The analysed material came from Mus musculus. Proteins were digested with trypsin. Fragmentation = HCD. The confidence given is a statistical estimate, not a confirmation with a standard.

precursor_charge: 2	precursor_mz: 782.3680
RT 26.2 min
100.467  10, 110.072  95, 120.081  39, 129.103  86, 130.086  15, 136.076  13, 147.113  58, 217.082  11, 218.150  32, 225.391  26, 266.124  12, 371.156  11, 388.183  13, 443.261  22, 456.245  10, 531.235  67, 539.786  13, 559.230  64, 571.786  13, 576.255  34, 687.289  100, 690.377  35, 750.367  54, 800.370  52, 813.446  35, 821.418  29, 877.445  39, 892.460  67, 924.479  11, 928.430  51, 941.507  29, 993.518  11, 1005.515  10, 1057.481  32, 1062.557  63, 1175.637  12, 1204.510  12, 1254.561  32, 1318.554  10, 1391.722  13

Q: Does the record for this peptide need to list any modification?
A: Yes. Reportable: cyclisation to pyroglutamate on the N-terminus and oxidation on M9.

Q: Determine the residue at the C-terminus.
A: The residue is lysine (K).

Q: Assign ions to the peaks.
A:
147.113 y1
877.445 y7
571.786 y9++
559.230 b4
687.289 b5
800.370 b6
928.430 b7
1057.481 b8
1204.510 b9
1318.554 b10
129.103 y1-H2O
130.086 y1-NH3
443.261 y4-CH4SO
813.446 y7-CH4SO
941.507 y8-CH4SO
539.786 y9-CH4SO++
1254.561 b10-CH4SO
531.235 a4
750.367 prec-CH4SO++
266.124 internal HQ
576.255 internal YFHQ
110.072 imm(H)
120.081 imm(F)
136.076 imm(Y)

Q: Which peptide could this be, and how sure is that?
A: (-17.03)-QYFHQLQEM(+15.99)NVK
Confidence: very high, 99%

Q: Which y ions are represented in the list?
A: y1, y7 and y9.

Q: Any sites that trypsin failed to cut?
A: No.

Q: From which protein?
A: Leucine-rich PPR motif-containing protein, mitochondrial (Lrpprc, Q6PB66), residues 605 to 616.